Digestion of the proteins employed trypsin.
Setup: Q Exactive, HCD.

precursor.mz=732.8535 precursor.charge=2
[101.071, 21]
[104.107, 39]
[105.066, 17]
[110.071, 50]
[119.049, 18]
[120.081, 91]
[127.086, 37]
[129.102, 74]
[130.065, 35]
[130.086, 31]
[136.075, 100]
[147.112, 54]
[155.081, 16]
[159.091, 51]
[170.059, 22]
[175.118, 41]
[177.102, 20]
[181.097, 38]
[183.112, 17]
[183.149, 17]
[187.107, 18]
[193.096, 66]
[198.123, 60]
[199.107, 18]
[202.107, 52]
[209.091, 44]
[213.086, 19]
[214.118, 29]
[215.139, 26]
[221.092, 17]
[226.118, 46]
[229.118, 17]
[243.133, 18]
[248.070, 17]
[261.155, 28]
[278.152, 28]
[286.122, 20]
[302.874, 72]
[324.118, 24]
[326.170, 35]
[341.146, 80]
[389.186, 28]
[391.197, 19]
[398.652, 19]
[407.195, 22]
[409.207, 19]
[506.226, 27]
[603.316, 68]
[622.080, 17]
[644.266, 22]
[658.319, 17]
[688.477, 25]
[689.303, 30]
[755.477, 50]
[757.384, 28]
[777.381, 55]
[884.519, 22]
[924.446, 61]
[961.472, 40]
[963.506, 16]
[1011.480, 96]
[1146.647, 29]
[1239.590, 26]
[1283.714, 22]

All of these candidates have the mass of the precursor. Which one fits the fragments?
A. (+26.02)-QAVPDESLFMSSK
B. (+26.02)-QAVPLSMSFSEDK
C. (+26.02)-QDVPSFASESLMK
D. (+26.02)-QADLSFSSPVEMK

Best fit: D

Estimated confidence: fairly high
Peak annotations:
1011.48	y9
120.08	immonium F
341.15	b3
129.10	y1-H2O
603.32	y5
924.45	y8
198.12	a2
777.38	y7
147.11	y1
226.12	b2
209.09	b2-NH3
127.09	a1
326.17	int. PVE
130.09	y1-NH3
389.19	y3-H2O
278.15	y2
1239.59	y11
324.12	b3-NH3
407.20	y3
101.07	immonium Q
155.08	b1